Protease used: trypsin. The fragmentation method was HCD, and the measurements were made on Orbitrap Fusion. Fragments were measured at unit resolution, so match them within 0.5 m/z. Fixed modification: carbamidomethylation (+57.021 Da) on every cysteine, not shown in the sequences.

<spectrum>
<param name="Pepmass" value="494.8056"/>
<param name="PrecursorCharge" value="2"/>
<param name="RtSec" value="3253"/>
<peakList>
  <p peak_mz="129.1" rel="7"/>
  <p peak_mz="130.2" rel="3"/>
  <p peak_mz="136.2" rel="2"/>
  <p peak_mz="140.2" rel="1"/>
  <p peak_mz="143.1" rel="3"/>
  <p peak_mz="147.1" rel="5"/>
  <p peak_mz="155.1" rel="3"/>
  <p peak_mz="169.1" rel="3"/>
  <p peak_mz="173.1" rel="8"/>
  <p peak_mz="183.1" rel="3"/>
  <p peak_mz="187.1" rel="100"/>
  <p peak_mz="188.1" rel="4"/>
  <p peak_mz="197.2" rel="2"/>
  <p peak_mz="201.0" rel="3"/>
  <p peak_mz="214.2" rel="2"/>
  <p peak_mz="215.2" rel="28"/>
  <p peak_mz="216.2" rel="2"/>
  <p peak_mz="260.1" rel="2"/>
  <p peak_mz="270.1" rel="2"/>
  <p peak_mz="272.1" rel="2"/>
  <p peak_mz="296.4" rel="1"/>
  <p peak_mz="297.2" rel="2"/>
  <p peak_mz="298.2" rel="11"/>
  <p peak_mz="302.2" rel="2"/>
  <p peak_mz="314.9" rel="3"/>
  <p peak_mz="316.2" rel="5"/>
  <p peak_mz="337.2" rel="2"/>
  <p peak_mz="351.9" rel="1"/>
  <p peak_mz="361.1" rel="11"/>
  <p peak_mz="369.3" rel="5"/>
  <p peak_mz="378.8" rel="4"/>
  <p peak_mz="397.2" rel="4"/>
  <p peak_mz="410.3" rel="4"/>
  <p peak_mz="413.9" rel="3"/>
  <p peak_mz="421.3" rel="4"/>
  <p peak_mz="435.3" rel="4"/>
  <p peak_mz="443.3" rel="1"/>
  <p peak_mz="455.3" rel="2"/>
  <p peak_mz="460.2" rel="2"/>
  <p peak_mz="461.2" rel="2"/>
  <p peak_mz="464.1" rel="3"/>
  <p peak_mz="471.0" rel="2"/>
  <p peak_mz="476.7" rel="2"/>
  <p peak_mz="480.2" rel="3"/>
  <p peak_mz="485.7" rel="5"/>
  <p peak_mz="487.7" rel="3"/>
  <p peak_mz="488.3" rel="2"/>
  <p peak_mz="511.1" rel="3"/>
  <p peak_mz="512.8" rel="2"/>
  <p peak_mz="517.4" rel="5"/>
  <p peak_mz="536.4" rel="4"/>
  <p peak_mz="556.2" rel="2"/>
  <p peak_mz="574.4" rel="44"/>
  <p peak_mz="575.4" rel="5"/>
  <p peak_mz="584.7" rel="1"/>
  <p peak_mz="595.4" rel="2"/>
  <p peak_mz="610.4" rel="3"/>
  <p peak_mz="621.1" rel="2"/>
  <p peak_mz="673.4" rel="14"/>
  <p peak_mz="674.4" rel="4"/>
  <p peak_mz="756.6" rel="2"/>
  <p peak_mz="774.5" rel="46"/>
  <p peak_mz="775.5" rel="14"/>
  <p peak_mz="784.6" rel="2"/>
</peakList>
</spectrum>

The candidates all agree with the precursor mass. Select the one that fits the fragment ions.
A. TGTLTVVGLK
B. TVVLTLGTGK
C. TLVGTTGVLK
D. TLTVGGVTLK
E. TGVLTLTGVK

The peptide is TLTVGGVTLK (D).

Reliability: 99%
Peak assignments:
147.1: y1
361.1: y3
517.4: y5
574.4: y6
673.4: y7
337.2: y7 2+
774.5: y8
215.2: b2
316.2: b3
129.1: y1-H2O
197.2: b2-H2O
298.2: b3-H2O
397.2: b4-H2O
610.4: b7-H2O
187.1: a2
575.4: y6 13C
674.4: y7 13C
775.5: y8 13C